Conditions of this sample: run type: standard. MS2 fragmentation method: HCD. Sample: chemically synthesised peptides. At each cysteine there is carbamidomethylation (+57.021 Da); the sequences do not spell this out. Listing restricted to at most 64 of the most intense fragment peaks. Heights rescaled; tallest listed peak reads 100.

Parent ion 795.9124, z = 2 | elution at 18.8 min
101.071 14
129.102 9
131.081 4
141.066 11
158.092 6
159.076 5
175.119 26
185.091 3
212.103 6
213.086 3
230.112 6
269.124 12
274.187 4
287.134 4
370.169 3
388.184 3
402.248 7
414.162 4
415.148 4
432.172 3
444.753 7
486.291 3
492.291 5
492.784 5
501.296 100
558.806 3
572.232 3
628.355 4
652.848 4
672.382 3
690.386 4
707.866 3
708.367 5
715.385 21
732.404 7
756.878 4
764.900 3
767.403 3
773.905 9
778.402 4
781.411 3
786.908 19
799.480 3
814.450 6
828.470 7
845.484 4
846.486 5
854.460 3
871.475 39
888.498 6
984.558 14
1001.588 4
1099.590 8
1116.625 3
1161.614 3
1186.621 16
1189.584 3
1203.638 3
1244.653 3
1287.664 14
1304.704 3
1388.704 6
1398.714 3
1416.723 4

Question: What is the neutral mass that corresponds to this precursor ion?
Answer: The calculation (m/z − 1.00728) × 2 returns 1589.810 Da.

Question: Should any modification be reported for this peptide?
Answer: No, none to report.

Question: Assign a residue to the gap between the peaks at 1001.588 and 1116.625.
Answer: The spacing of 115.037 matches aspartate (D), whose residue mass is 115.027.

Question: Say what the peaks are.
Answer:
ion	m/z
y9^2	501.30
y8-NH3	871.48
y1	175.12
y6-NH3	715.39
precursor-H2O^2	786.91
y11-NH3	1186.62
Imm-Q	101.07
y9-NH3	984.56
y12-NH3	1287.66
b3-H2O	269.12
b2-H2O	141.07
y10-NH3	1099.59
y3	402.25
y8^2	444.75
y6	732.40
int. TQ	230.11
y8	888.50
y7-NH3	814.45
int. TQ-H2O	212.10
y1-NH3	158.09
a14	1388.70
y9-H2O^2	492.29
y13-NH3^2	708.37
y9-NH3^2	492.78
b2	159.08
a2	131.08
y9	1001.59
y5-NH3	628.36
y2	274.19
b3	287.13
y12^2	652.85
b14	1416.72
b12	1189.58
b4	388.18
y11	1203.64
b4-H2O	370.17
int. QTSD	432.17
y13-H2O^2	707.87
b6-H2O	572.23
y10	1116.63
y10^2	558.81
b14-H2O	1398.71
y12	1304.70
y14^2	767.40

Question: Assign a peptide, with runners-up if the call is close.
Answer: {"GTQTSDIGVSSRQVR": "99%"}